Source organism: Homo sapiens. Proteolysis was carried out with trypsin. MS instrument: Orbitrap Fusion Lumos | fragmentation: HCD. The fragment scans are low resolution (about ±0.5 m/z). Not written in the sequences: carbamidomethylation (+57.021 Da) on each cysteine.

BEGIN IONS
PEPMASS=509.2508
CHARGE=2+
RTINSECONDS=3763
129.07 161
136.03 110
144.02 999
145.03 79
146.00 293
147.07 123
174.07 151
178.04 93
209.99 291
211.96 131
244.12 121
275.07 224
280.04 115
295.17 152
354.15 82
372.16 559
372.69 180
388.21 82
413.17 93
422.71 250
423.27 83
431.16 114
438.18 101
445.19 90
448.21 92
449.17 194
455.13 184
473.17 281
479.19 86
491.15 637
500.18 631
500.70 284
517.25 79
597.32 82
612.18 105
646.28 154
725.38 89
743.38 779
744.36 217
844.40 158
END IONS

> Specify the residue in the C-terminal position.
K = lysine.

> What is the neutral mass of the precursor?
In daltons, 1016.487, from (m/z − 1.00728) × 2.

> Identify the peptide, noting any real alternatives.
1. (+42.01)-MTPEELQK (confidence 99%)

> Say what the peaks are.
147.07 = y1, 388.21 = y3, 517.25 = y4, 646.28 = y5, 743.38 = y6, 844.40 = y7, 422.71 = y7(2+), 174.07 = b1, 372.16 = b3, 129.07 = y1-H2O, 354.15 = b3-H2O, 612.18 = b5-H2O, 146.00 = a1, 473.17 = a4, 275.07 = b2 or y2, 725.38 = y6-H2O or b6-H2O, 500.18 = p-H2O(2+), 744.36 = y6 M+1

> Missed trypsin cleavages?
None present.

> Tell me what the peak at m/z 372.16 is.
m/z 372.16 corresponds to b3, i.e. the first 3 residues (MTP), charge 1+.

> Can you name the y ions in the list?
y1, y3, y4, y5, y6 and y7.